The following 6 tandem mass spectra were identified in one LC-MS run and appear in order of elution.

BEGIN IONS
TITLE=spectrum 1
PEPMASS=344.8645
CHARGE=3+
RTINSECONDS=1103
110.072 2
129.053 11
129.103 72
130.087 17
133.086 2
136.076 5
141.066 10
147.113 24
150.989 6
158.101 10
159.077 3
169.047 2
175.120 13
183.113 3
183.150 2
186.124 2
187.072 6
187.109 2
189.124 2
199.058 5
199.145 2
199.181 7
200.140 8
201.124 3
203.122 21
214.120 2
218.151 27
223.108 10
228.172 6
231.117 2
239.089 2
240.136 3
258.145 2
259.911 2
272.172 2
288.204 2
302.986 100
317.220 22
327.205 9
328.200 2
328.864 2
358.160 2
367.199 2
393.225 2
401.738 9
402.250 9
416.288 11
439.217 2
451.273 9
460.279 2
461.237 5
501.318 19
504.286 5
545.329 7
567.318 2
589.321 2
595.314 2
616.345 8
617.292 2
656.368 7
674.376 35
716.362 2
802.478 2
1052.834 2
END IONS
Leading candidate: MVKEEVVAK
Confidence: secure, 99%
Competing matches: nothing close
Organism: Homo sapiens; Neutral mass: 1031.572 Da
Assigned peaks: 129.103 [y1-H2O] | 130.087 [y1-NH3] | 147.113 [y1] | 200.140 [y2-H2O] | 201.124 [y2-NH3] | 203.122 [a2] | 218.151 [y2] | 231.117 [b2] | 317.220 [y3] | 358.160 [int. EEV] | 393.225 [y7-NH3++] | 401.738 [y7++] | 416.288 [y4] | 451.273 [y8++] | 545.329 [y5] | 656.368 [y6-H2O] | 674.376 [y6] | 716.362 [b6]

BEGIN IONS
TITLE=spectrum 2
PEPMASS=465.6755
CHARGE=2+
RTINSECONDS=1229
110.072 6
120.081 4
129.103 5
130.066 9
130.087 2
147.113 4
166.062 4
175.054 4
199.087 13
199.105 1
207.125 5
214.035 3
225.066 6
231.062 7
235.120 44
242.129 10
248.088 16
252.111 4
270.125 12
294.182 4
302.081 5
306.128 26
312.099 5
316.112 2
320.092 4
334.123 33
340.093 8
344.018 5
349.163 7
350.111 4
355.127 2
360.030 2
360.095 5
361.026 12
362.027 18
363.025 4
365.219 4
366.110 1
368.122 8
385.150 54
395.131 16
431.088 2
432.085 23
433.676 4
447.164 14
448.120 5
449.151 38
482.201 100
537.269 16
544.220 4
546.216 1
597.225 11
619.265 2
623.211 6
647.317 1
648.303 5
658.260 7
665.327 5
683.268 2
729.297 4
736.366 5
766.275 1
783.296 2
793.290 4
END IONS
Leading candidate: M[+15.9949]WDPHND
Confidence: secure, 98%
Competing matches: nothing close
Organism: Homo sapiens; Neutral mass: 929.336 Da
Assigned peaks: 110.072 [Imm-H] | 207.125 [int. PH-CO] | 231.062 [y2-NH3] | 235.120 [int. PH] | 248.088 [y2] | 252.111 [int. HN] | 270.125 [b2-CH4SO] | 306.128 [a2] | 316.112 [b2-H2O] | 334.123 [b2] | 349.163 [int. PHN] | 368.122 [y3-NH3] | 385.150 [y3] | 433.676 [parent-CH4SO++] | 449.151 [b3] | 482.201 [y4] | 597.225 [y5] | 619.265 [b5-CH4SO] | 683.268 [b5] | 766.275 [y6-NH3] | 783.296 [y6]

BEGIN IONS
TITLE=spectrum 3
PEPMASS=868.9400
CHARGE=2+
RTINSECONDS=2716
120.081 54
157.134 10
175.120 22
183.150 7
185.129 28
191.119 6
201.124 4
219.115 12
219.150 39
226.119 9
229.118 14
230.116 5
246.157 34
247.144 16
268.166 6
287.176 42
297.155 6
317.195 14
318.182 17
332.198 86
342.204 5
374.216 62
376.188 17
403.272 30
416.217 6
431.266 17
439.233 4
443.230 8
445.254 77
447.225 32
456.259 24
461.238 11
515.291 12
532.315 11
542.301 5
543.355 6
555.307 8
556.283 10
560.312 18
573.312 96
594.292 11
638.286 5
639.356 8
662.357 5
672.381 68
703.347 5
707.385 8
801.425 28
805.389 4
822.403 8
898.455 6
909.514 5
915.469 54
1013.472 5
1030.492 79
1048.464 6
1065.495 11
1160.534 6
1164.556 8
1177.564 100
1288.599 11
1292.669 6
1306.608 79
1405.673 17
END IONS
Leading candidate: IAFVEFDNEVQAGAAR
Confidence: secure, 99%
Competing matches: nothing close
Organism: Homo sapiens; Neutral mass: 1735.865 Da
Assigned peaks: 120.081 [Imm-F] | 157.134 [a2] | 175.120 [y1] | 185.129 [b2] | 191.119 [int. AF-CO] | 201.124 [int. VE-CO] | 219.115 [int. AF] | 219.150 [int. FV-CO] | 229.118 [int. VE] | 246.157 [y2] | 247.144 [int. FV] | 317.195 [y3] | 318.182 [int. AFV] | 332.198 [b3] | 374.216 [y4] | 376.188 [int. FVE] | 403.272 [a4] | 431.266 [b4] | 445.254 [y5] | 447.225 [int. AFVE] | 532.315 [a5] | 542.301 [b5-H2O] | 556.283 [y6-NH3] | 560.312 [b5] | 573.312 [y6] | 672.381 [y7] | 703.347 [y13++] | 707.385 [b6] | 801.425 [y8] | 822.403 [b7] | 915.469 [y9] | 1013.472 [y10-NH3] | 1030.492 [y10] | 1048.464 [b9-NH3] | 1065.495 [b9] | 1160.534 [y11-NH3] | 1164.556 [b10] | 1177.564 [y11] | 1288.599 [y12-H2O] | 1306.608 [y12] | 1405.673 [y13]

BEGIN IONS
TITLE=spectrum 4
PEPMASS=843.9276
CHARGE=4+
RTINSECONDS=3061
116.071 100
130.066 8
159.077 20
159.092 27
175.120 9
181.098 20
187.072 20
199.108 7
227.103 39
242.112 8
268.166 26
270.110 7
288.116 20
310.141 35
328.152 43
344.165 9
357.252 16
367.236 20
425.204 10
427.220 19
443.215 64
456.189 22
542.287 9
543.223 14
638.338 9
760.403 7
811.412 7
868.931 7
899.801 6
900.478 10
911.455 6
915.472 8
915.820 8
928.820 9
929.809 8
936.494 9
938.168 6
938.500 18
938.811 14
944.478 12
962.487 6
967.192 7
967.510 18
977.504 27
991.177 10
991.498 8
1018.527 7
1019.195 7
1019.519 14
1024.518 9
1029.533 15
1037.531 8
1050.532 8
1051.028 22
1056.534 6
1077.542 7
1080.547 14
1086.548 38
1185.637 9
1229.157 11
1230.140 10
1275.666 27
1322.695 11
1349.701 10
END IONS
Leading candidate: DATWSPLNHSLLTTVGWDHQVVHHVVPTEP
Confidence: probable, 90%
Competing matches: nothing close
Organism: Homo sapiens; Neutral mass: 3371.681 Da
Assigned peaks: 116.071 [y1] | 159.077 [a2] | 159.092 [Imm-W] | 181.098 [int. PT-H2O] | 187.072 [b2] | 199.108 [int. PT] | 227.103 [y2-H2O] | 270.110 [b3-H2O] | 328.152 [y3-H2O] | 425.204 [y4-H2O] | 427.220 [int. VPTE] | 443.215 [y4] | 456.189 [b4-H2O] | 542.287 [y5] | 543.223 [b5-H2O] | 760.403 [y7-H2O] | 868.931 [y15++] | 911.455 [b24+++] | 915.472 [y8] | 938.168 [y25+++] | 938.500 [y25+++ iso1] | 944.478 [b25+++] | 977.504 [b26+++] | 1019.519 [y18++] | 1086.548 [b29+++] | 1349.701 [y24-NH3++]

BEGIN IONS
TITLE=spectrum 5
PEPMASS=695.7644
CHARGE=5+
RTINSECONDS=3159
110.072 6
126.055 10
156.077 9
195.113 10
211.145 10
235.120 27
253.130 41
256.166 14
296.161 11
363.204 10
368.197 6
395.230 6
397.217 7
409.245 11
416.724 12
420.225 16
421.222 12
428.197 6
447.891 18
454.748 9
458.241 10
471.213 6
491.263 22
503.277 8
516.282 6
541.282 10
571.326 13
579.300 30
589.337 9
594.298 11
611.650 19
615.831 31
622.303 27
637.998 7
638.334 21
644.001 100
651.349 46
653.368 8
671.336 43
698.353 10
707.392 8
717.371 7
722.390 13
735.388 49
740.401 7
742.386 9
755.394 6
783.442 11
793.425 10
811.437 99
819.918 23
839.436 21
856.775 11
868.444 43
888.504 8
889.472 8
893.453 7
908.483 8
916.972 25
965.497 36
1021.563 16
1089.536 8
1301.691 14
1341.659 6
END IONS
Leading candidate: IPPTPFSAPPPAGAMIPPPPSLPGPPRPGMMPAPH
Confidence: probable, 90%
Competing matches: nothing close
Organism: Homo sapiens; Neutral mass: 3473.786 Da
Assigned peaks: 110.072 [Imm-H] | 156.077 [y1] | 195.113 [int. PP] | 211.145 [b2] | 235.120 [y2-H2O] | 253.130 [y2] | 296.161 [int. PPT] | 363.204 [int. APPP] | 395.230 [int. PPSL] | 409.245 [b4] | 420.225 [int. PPPAG] | 421.222 [y4] | 428.197 [int. PAGAM] | 447.891 [y13+++] | 491.263 [int. PPPAGA] | 541.282 [int. PAGAMI] | 579.300 [y17+++] | 589.337 [int. PPPPSL] | 594.298 [y11++] | 611.650 [y18+++] | 644.001 [y19+++] | 653.368 [b6] | 671.336 [y13++] | 722.390 [b7-H2O] | 740.401 [b7] | 783.442 [a8] | 793.425 [b8-H2O] | 811.437 [b8] | 819.918 [y16++] | 868.444 [y17++] | 908.483 [b9] | 916.972 [y18++] | 965.497 [y19++] | 1301.691 [b14] | 1341.659 [y13]

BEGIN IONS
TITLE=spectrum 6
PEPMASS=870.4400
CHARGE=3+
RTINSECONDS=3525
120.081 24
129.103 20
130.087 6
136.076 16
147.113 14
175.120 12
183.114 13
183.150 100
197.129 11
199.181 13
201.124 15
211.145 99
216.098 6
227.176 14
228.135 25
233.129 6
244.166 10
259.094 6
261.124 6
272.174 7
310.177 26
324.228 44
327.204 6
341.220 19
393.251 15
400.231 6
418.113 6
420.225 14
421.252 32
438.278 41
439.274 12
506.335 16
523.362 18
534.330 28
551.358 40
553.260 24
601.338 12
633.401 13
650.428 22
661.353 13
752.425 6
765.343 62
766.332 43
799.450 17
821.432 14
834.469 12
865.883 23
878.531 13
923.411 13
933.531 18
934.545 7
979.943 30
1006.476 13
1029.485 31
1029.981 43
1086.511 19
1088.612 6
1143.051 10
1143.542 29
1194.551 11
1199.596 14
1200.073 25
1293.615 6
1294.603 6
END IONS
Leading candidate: PLLNLVLDGTIEYMRDPDDQYK picked at isotope +1
Confidence: probable, 90%
Competing matches: nothing close
Organism: Homo sapiens; Neutral mass: 2608.298 Da (M+1 peak)
Assigned peaks: 129.103 [y1-H2O] | 130.087 [y1-NH3] | 136.076 [Imm-Y] | 147.113 [y1] | 183.150 [a2] | 199.181 [int. LL-CO] | 211.145 [b2] | 227.176 [int. LL] | 228.135 [int. LN] | 310.177 [y2] | 324.228 [b3] | 327.204 [int. NLV] | 341.220 [int. LLN] | 420.225 [y3-H2O] | 421.252 [b4-NH3] | 438.278 [b4] | 523.362 [a5] | 534.330 [b5-NH3] | 551.358 [b5] | 553.260 [y4] | 633.401 [b6-NH3] | 650.428 [b6] | 765.343 [y6] | 865.883 [y14++] | 878.531 [b8] | 923.411 [y15++] | 979.943 [y16++] | 1029.485 [y17++] | 1029.981 [y17++ iso1] | 1143.051 [y19++] | 1199.596 [y20++]

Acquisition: Sample source (organism): Homo sapiens. The experiment used HCD for fragmentation.